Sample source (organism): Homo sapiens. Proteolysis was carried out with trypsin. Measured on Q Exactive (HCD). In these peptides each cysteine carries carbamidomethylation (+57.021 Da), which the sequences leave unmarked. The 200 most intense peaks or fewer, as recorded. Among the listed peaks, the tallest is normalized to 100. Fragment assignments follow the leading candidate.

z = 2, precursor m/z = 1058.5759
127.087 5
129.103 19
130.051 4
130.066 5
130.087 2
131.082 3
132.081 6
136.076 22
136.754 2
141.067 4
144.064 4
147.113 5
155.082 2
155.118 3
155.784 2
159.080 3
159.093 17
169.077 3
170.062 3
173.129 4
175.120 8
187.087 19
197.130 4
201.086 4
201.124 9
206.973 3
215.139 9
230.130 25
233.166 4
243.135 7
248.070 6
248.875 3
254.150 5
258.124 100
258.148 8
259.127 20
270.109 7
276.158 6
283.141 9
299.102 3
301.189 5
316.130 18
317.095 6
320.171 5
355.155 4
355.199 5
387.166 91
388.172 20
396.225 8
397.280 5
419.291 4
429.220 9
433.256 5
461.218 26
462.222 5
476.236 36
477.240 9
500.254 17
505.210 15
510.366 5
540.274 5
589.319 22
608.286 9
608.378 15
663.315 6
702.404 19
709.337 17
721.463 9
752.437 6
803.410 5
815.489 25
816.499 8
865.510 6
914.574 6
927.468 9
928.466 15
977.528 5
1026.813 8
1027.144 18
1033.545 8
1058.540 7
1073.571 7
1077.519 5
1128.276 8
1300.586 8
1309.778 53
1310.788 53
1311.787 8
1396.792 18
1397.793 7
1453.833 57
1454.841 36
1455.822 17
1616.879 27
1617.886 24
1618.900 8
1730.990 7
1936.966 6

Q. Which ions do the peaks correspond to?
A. 147.113 -> y1 +K; 276.158 -> y2 +E; 476.236 -> y4 +AQ[Deamidated]; 589.319 -> y5 +I; 702.404 -> y6 +L; 815.489 -> y7 +L; 1309.778 -> y12; 1396.792 -> y13 +S; 1453.833 -> y14 +G; 1616.879 -> y15 +Y; 258.124 -> b2 +AW; 387.166 -> b3 +E; 500.254 -> b4 +L; 663.315 -> b5 +Y; 129.103 -> y1-H2O; 130.087 -> y1-NH3; 258.148 -> y2-H2O; 230.130 -> a2; 201.086 -> internal AQ[Deamidated]; 215.139 -> internal EL-CO; 243.135 -> internal EL; 283.141 -> internal PNA; 316.130 -> internal WE; 396.225 -> internal PNAL; 397.280 -> internal ALVL; 608.378 -> internal PNALVL; 136.076 -> Y immonium; 159.093 -> W immonium; 259.127 -> b2 iso1; 388.172 -> b3 iso1; 477.240 -> y4 iso1; 816.499 -> y7 iso1; 1310.788 -> y12 iso1; 1311.787 -> y12 iso2; 1397.793 -> y13 iso1; 1454.841 -> y14 iso1; 1617.886 -> y15 iso1; 1618.900 -> y15 iso2

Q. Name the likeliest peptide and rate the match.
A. AWELYGSPNALVLLIAQ[Deamidated]EK
How sure: 0.98